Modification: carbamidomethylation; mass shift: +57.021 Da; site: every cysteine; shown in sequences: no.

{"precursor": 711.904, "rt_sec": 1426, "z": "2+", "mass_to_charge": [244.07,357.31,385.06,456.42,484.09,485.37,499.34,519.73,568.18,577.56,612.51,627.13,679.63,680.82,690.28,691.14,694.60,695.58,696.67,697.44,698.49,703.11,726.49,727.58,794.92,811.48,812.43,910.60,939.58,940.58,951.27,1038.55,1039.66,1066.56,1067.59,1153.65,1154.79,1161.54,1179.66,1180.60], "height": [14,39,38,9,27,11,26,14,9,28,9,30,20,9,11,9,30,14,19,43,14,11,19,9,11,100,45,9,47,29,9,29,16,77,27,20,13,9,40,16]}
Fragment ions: 244.07 is y2 +PK, 357.31 is y3 +L, 697.44 is y6 +PQD, 811.48 is y7 +N, 939.58 is y8 +K, 1038.55 is y9 +V, 519.73 is y9(2+), 1153.65 is y10 +D, 577.56 is y10(2+), 627.13 is y11(2+) +V, 385.06 is b4, 612.51 is b6 +VK, 726.49 is b7 +N, 1066.56 is b10 +PQD, 1179.66 is b11 +L, 703.11 is precursor-18(2+), 698.49 is y6+i, 727.58 is b7+i, 812.43 is y7+i, 940.58 is y8+i, 1039.66 is y9+i, 1067.59 is b10+i, 1154.79 is y10+i, 1180.60 is b11+i
Match: VAVDVKNPQDLPK
Assignment confidence: 0.99
Molecular formula: C63H107N17O20
Theoretical neutral mass: 1421.7878 Da
Explained intensity: 76%
Backbone bonds with an ion: 8 of 12
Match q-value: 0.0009
Observed mass: 1421.793 Da
Order not shown by the fragments: V1-A2, P8-D10, P12-K13

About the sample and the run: Digestion protease: trypsin. Fragmentation type: CID. Fragments were measured at unit resolution, so match them within 0.5 m/z.